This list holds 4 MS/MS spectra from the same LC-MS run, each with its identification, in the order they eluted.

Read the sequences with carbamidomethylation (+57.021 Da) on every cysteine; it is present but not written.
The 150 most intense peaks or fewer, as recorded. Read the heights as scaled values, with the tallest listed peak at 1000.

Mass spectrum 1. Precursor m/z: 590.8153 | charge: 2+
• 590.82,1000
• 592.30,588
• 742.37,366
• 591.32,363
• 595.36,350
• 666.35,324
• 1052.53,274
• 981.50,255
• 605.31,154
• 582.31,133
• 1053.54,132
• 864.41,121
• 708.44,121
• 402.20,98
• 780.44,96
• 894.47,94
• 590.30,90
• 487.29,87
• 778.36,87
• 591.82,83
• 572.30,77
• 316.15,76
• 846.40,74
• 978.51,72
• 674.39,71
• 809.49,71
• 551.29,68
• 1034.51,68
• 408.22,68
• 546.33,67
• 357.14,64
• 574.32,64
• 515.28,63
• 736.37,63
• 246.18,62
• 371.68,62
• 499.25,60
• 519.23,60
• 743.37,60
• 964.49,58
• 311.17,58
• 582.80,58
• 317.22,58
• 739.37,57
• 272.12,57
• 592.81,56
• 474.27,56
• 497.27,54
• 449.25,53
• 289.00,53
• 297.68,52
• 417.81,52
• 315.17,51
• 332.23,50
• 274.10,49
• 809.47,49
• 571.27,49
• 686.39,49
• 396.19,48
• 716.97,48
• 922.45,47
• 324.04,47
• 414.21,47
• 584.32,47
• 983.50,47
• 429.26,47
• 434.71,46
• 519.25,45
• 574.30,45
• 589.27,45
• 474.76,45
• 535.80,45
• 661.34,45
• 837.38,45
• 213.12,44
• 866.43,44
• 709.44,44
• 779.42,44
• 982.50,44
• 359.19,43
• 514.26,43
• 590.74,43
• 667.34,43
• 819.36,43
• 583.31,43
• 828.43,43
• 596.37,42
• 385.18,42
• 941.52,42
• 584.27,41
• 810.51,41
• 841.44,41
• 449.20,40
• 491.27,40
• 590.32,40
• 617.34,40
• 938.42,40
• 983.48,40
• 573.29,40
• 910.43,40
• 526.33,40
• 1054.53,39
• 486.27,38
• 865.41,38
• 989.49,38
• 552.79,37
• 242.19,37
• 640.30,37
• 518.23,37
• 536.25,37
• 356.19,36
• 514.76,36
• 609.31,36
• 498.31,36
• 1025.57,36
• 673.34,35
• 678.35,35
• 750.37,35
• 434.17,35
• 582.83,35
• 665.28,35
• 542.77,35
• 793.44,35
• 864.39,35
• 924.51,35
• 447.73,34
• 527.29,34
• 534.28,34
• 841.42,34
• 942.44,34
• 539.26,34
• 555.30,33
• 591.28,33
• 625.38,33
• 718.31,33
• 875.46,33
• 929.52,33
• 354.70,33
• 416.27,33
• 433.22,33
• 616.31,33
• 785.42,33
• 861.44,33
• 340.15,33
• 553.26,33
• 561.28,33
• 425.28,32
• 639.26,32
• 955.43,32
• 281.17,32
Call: KASDLGYELGK
Conf.: 99%
Calculated mass: 1179.6136 Da
Backbone bonds with an ion: 8 of 10
Annotated peaks: int(ASD) at 274.10 | int(SDL) at 316.15 | y3 at 317.22 | b4-NH3 at 385.18 | b4 at 402.20 | y8++ at 447.73 | int(DLGY) at 449.20 | a5 at 487.29 | b5-H2O at 497.27 | b5 at 515.28 | b6 at 572.30 | parent-NH3++ at 582.31 | parent++ at 590.82 | parent++ iso1 at 591.32 | parent++ iso2 at 591.82 | y6 at 666.35 | y7 at 779.42 | b8-H2O at 846.40 | b8 at 864.41 | b8 iso1 at 865.41 | y8 at 894.47 | y9 at 981.50 | y9 iso1 at 982.50 | y9 iso2 at 983.50 | b10 at 1034.51 | y10 at 1052.53

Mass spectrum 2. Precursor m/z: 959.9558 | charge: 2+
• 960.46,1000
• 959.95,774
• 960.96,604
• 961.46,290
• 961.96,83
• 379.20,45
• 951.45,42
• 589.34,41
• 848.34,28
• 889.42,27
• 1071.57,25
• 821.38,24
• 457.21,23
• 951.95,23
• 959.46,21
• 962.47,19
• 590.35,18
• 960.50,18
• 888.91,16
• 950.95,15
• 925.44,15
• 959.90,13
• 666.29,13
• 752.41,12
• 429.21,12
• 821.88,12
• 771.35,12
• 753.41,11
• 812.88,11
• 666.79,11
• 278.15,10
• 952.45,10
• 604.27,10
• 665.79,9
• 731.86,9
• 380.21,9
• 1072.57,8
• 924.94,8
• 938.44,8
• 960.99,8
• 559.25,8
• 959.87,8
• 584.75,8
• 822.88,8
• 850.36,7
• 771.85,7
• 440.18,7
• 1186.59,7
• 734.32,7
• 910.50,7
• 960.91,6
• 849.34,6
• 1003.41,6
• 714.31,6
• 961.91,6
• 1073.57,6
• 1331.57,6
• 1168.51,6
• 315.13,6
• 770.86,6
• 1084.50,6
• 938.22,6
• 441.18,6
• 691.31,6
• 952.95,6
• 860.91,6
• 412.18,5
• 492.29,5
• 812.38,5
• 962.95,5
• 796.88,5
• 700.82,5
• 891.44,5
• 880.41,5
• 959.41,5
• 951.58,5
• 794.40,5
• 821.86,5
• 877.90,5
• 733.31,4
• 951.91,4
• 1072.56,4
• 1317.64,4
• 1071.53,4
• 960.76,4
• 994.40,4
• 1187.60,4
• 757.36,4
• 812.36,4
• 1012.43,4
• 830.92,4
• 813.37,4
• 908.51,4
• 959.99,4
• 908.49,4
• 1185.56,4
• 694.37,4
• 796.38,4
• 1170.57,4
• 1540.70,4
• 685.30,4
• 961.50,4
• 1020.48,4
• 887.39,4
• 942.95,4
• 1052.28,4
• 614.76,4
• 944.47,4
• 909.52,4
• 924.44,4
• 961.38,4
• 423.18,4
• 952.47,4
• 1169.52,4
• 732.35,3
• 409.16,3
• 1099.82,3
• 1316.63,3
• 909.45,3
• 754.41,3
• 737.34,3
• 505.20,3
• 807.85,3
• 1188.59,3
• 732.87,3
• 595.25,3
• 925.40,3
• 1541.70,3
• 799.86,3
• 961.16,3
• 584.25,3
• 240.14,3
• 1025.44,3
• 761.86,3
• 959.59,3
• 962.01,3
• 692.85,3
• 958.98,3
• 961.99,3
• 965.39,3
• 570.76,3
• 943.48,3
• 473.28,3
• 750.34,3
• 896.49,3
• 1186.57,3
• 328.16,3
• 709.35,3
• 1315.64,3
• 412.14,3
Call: AAGQEFEDYRYPITMK
Conf.: 99%
Calculated mass: 1917.8931 Da
Backbone bonds with an ion: 13 of 15
Annotated peaks: y2 at 278.15 | int(GQE) at 315.13 | b4 at 328.16 | y3 at 379.20 | y3 iso1 at 380.21 | a5 at 429.21 | b5-NH3 at 440.18 | b5 at 457.21 | y4 at 492.29 | b10++ at 584.25 | y5 at 589.34 | y5 iso1 at 590.35 | b6 at 604.27 | b11++ at 665.79 | b11++ iso1 at 666.29 | b11++ iso2 at 666.79 | b12++ at 714.31 | y11++ at 731.86 | y11++ iso1 at 732.35 | b7 at 733.31 | y6 at 752.41 | y6 iso1 at 753.41 | y6 iso2 at 754.41 | b13-H2O++ at 761.86 | b13++ at 770.86 | y12++ at 796.38 | y12++ iso1 at 796.88 | b14-H2O++ at 812.38 | b14-NH3++ at 812.88 | b14++ at 821.38 | b14++ iso1 at 821.88 | b8 at 848.34 | b8 iso1 at 849.34 | b15-H2O++ at 877.90 | y14-NH3++ at 880.41 | y14++ at 888.91 | y7 at 908.49 | y15++ at 924.44 | parent-H2O++ at 950.95 | parent-NH3++ at 951.45 | parent-NH3++ iso1 at 951.95 | parent-NH3++ iso2 at 952.45 | parent-NH3++ iso3 at 952.95 | parent++ at 959.95 | parent++ iso1 at 960.46 | y8 at 1071.57 | y8 iso1 at 1072.57 | y8 iso2 at 1073.57 | y9 at 1186.59 | y9 iso1 at 1187.60 | y10 at 1315.64 | b13 at 1540.70 | b13 iso1 at 1541.70

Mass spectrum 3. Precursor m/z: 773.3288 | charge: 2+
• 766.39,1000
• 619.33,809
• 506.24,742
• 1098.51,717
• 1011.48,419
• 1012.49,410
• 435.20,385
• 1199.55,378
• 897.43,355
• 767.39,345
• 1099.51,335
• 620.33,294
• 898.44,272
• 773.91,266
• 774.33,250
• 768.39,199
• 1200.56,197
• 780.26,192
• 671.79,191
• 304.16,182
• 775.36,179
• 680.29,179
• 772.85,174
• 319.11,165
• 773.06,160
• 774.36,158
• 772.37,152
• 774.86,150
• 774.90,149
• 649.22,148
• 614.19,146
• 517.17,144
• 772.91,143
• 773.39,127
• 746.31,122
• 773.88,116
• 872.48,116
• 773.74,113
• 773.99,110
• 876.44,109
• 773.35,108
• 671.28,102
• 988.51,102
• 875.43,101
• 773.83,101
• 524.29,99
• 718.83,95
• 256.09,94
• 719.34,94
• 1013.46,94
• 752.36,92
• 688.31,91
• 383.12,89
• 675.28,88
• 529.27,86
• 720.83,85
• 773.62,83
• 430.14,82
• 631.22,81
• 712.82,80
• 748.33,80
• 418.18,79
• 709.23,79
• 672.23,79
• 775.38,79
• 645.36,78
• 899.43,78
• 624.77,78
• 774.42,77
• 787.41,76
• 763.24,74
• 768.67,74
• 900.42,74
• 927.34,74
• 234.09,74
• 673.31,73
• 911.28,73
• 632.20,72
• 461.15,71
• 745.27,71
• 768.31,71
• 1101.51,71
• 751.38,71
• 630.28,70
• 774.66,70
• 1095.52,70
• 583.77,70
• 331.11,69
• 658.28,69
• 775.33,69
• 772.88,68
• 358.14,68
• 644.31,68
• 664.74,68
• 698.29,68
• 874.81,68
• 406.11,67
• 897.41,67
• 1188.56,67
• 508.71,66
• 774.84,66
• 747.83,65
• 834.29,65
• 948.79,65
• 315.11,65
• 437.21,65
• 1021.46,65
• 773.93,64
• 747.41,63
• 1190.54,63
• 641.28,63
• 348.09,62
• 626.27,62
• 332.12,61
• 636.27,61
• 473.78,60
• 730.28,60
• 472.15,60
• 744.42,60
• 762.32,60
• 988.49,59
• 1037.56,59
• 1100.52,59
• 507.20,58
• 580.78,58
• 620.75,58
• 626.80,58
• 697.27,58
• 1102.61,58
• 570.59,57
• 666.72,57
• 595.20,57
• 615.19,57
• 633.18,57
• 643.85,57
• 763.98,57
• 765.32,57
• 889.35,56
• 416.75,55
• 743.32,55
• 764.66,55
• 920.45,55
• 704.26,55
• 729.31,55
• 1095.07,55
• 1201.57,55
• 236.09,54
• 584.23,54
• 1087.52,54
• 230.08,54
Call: ADCTSNMFLAMER
Conf.: 99%
Calculated mass: 1544.6422 Da
Backbone bonds with an ion: 10 of 12
Annotated peaks: y2 at 304.16 | a3 at 319.11 | y3-NH3 at 418.18 | b4-H2O at 430.14 | y3 at 435.20 | y4 at 506.24 | b5-H2O at 517.17 | y5 at 619.33 | y5 iso1 at 620.33 | b6-H2O at 631.22 | b6-NH3 at 632.20 | b6 at 649.22 | y11-NH3++ at 671.79 | y11++ at 680.29 | y12-NH3++ at 729.31 | b7-NH3 at 763.24 | y6 at 766.39 | y6 iso1 at 767.39 | y6 iso2 at 768.39 | b7 at 780.26 | y7 at 897.43 | y7 iso1 at 898.44 | y7 iso2 at 899.43 | b8 at 927.34 | y8 at 1011.48 | y8 iso1 at 1012.49 | y9 at 1098.51 | y9 iso1 at 1099.51 | y9 iso2 at 1100.52 | y10 at 1199.55 | y10 iso1 at 1200.56

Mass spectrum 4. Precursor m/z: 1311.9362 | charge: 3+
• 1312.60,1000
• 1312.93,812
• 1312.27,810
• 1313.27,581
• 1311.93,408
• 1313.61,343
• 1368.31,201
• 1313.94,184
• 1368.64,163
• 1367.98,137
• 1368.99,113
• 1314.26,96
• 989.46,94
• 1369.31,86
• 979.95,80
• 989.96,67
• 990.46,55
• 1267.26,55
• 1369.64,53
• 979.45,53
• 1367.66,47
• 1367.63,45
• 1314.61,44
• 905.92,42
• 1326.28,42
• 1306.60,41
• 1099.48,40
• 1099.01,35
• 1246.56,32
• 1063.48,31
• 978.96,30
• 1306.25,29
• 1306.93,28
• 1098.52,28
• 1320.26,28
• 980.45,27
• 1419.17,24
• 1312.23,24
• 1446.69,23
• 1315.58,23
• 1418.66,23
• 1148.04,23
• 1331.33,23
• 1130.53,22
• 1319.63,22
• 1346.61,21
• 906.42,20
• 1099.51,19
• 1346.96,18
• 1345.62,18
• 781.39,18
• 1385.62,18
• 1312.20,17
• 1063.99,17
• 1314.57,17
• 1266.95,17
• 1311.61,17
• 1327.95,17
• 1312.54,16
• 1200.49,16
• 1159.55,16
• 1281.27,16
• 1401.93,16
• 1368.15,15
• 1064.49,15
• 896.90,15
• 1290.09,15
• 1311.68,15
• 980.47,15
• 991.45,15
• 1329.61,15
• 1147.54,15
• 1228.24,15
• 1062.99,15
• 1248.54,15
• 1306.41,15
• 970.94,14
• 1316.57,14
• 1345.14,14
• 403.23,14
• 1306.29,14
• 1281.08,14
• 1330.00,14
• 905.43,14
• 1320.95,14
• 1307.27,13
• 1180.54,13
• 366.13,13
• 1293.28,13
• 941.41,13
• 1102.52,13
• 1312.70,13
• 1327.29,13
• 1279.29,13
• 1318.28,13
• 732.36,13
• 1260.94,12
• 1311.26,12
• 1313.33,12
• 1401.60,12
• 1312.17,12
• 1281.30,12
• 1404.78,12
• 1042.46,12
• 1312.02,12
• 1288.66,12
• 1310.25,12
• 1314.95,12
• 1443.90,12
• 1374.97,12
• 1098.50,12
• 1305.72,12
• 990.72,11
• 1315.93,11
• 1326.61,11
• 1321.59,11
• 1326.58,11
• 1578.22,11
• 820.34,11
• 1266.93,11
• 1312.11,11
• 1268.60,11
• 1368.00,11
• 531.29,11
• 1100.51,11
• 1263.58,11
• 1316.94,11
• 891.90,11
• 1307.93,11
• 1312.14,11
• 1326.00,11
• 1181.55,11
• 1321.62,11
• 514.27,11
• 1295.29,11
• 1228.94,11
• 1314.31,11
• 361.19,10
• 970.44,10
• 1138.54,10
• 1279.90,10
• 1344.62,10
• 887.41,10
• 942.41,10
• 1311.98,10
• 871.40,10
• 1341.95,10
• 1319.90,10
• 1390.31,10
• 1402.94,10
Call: MELINTCHNSPINDVAFPFGTSELFGTCSYQDIR
Conf.: 90%
Calculated mass: 3932.7808 Da
Backbone bonds with an ion: 12 of 33
Annotated peaks: y3 at 403.23 | y4-NH3 at 514.27 | y4 at 531.29 | y6 at 781.39 | b16-NH3++ at 896.90 | b16++ at 905.43 | y7 at 941.41 | y7 iso1 at 942.41 | b17-NH3++ at 970.44 | b17-NH3++ iso1 at 970.94 | b17++ at 978.96 | y17-H2O++ at 980.47 | y17++ at 989.46 | y17++ iso1 at 989.96 | y17++ iso2 at 990.46 | y8 at 1042.46 | y18++ at 1062.99 | y18++ iso1 at 1063.48 | y18++ iso2 at 1063.99 | y18++ iso3 at 1064.49 | y19++ at 1098.50 | y9 at 1099.48 | y20++ at 1148.04 | b10 at 1200.49 | y10 at 1246.56 | parent-NH3+++ at 1306.25 | parent+++ at 1311.93 | b24++ at 1344.62 | y24++ at 1367.66 | y24++ iso1 at 1368.15 | b26++ at 1446.69

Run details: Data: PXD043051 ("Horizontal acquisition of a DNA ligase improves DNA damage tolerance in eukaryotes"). The biological material was derived from Adineta vaga. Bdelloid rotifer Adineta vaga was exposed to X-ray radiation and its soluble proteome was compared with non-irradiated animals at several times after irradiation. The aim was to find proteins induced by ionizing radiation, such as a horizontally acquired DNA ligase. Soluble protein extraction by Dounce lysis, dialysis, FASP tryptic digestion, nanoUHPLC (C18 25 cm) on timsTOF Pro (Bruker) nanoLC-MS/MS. Sample conditions: material: whole animal soluble protein extract. The peptides result from digestion with trypsin. The instrument used was timsTOF Pro.